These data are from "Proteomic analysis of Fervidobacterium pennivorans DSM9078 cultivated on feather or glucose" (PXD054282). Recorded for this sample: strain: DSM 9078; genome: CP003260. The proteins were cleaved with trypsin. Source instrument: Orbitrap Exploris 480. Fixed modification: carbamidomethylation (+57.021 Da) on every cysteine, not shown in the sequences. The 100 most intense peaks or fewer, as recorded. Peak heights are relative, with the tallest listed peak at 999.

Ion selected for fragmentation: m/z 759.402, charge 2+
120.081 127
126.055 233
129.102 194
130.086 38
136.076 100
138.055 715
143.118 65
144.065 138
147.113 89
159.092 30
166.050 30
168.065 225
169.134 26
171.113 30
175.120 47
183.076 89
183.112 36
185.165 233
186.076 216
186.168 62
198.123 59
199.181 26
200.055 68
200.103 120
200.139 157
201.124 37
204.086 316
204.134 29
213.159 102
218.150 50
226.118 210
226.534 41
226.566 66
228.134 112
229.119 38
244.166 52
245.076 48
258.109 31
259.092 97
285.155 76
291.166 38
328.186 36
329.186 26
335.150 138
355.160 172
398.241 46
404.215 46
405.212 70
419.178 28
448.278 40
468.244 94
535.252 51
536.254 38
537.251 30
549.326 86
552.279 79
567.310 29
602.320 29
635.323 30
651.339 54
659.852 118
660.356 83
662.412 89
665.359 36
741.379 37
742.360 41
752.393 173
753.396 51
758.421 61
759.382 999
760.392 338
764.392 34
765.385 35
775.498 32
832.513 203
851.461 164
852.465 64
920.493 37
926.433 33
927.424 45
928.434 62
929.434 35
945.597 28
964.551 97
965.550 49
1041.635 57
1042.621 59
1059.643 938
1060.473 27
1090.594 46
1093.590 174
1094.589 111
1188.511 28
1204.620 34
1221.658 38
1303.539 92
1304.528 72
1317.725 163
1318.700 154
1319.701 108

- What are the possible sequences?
    AQPQEIVSLFNSGK | very high

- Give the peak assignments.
  imm F 120.081; y1-H2O 129.102; y1-NH3 130.086; y1 147.113; b2-NH3 183.076; b2 200.103; y2 204.134; y3 291.166; PQE internal 355.160; y4 405.212; PQEI internal 468.244; y5-NH3 535.252; y5 552.279; PQEIV internal 567.310; y11-H2O 2+ 602.320; y12-NH3 2+ 651.339; y12 2+ 659.852; y12 2+ 13C 660.356; y6 665.359; y7 752.393; y7 13C 753.396; y8 851.461; y8 13C 852.465; y9 964.551; y9 13C 965.550; y10 1093.590; y10 13C 1094.589; y11-NH3 1204.620; y11 1221.658; y12 1318.700; y12 13C 1319.701

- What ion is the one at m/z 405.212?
  What appears at m/z 405.212 is y4, namely the last 4 residues (NSGK), charge 1+.

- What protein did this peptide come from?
  ABC-type nitrate/sulfonate/bicarbonate transport system, periplasmic component (Ferpe_0283, H9UA81), residues 158 to 171.